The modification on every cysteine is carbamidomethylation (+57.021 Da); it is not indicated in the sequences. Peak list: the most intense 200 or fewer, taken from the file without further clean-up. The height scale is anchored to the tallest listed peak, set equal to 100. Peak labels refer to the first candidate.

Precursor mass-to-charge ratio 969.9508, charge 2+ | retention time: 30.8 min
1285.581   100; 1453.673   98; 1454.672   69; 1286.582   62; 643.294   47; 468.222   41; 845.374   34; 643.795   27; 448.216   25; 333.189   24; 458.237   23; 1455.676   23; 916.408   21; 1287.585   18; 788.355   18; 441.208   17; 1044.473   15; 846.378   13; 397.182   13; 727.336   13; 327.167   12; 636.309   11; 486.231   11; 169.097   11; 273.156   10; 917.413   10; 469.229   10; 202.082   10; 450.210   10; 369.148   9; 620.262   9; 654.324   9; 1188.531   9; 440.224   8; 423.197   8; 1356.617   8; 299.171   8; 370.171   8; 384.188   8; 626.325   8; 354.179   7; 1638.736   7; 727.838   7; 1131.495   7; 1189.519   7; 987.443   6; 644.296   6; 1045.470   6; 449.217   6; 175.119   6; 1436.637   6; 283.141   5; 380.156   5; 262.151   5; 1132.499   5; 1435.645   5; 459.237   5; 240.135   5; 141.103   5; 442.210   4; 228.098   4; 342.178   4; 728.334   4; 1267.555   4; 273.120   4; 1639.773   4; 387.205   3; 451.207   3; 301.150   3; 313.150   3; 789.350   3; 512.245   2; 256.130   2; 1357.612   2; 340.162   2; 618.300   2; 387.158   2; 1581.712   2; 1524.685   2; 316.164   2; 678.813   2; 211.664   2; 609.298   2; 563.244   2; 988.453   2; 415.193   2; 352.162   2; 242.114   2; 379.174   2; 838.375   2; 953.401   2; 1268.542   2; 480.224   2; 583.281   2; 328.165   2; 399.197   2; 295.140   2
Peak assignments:
175.12,y1 +R
262.15,y2 +S
333.19,y3 +A
448.22,y4 +D
563.24,y5 +D
620.26,y6 +G
788.36,y8 +PA
845.37,y9 +G
916.41,y10 +A
987.44,y11 +A
1044.47,y12 +G
1131.50,y13 +S
1188.53,y14 +G
1285.58,y15 +P
643.29,y15(2+)
1356.62,y16 +A
678.81,y16(2+)
1453.67,y17 +P
727.34,y17(2+)
1524.69,y18 +A
1581.71,y19 +G
1638.74,y20 +G
202.08,b3 +SGG
301.15,b4 +V
415.19,b6 +GG
486.23,b7 +A
583.28,b8 +P
654.32,b9 +A
316.16,y3-NH3
1267.56,y15-H2O
1268.54,y15-NH3
1435.65,y17-H2O
1436.64,y17-NH3
283.14,b4-H2O
340.16,b5-H2O
397.18,b6-H2O
468.22,b7-H2O
636.31,b9-H2O
273.16,a4
458.24,a7
626.33,a9
141.10,AP-CO internal
169.10,AP internal
240.14,APA internal
242.11,PGS internal
273.12,GSGA internal
313.15,APGS internal
370.17,PGSGA internal
441.21,PGSGAA internal
442.21,PGSGAA internal+i
449.22,y4+i
459.24,a7+i
469.23,b7-H2O+i
643.80,y15(2+)+i
644.30,y15(2+)+2i
727.84,y17(2+)+i
728.33,y17(2+)+2i
846.38,y9+i
917.41,y10+i
988.45,y11+i
1045.47,y12+i
1132.50,y13+i
1286.58,y15+i
1287.59,y15+2i
1357.61,y16+i
1454.67,y17+i
1455.68,y17+2i
Possible identities: {"SGGVGGAPAPGSGAAGPAGDDASR": 0.99}
Molecular formula: C77H123N27O32 | Calculated mass: 1937.8827 Da | Precursor mass error: +2.2 ppm | Intensity explained: 88% | Bond coverage: 20 of 23 | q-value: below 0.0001 | Protein match: Fop carboxy-terminal duplication domain protein (BN1205_054360, B9QHN7) | Precursor neutral mass: 1937.887 Da | Order taken from the database: S1-G3, P17-A18

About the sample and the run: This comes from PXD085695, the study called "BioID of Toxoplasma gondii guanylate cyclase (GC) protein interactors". organism=Toxoplasma gondii RH. The sample: strain: RH; material: tachyzoites (purified from human foreskin fibroblasts); treatment: biotin 160 µM; time: 18 h; medium: D10 medium on human foreskin fibroblasts; extract: streptavidin pull-down of biotinylated proteins, on-bead trypsin digest. The peptides result from digestion with trypsin. The mass spectrometer used for acquisition was Q Exactive.